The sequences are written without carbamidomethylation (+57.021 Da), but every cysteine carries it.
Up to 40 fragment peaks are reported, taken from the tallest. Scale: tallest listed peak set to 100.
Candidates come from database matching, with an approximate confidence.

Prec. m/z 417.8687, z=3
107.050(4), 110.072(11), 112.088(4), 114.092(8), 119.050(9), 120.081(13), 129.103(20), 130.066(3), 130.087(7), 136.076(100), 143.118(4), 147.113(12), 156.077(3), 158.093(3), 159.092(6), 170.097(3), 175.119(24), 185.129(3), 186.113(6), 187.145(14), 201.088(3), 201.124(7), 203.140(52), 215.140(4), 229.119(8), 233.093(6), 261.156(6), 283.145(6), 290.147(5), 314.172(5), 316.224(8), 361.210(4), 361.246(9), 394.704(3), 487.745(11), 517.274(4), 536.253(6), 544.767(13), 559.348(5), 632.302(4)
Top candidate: YNWRDNLDR
Chance of being right: 99%
PTMs: none | Formula: C54H78N18O17 | Monoisotopic mass: 1250.5792 Da | Mass error: +4.0 ppm | Explained intensity: 46% | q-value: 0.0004 | Taxon: Equus caballus | Order not shown by the fragments: N6-L7
Peak labels: y1 at 175.12; y2 at 290.15; y4 at 517.27; y5 at 632.30; y6^2 at 394.70; y7^2 at 487.75; y8^2 at 544.77; y1-NH3 at 158.09; y8-NH3^2 at 536.25; int LD-CO at 201.12; int LD at 229.12; Imm-R-NH3 at 112.09; Imm-Y at 136.08; Imm-W at 159.09

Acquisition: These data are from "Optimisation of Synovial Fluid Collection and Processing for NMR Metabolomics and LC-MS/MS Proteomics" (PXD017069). Species: Equus caballus. Hyaluronidase treatment, centrifugation and filtration; optional ProteoMiner enrichment; RapiGest, DTT/iodoacetamide, optional Lys-C then trypsin digestion; nanoLC C18 (30-90 min gradient) on Q Exactive HF, positive-mode data-dependent top-10 HCD. Conditions of this sample: material: synovial fluid; digestion: Lys-C then trypsin. The proteins were cleaved with trypsin.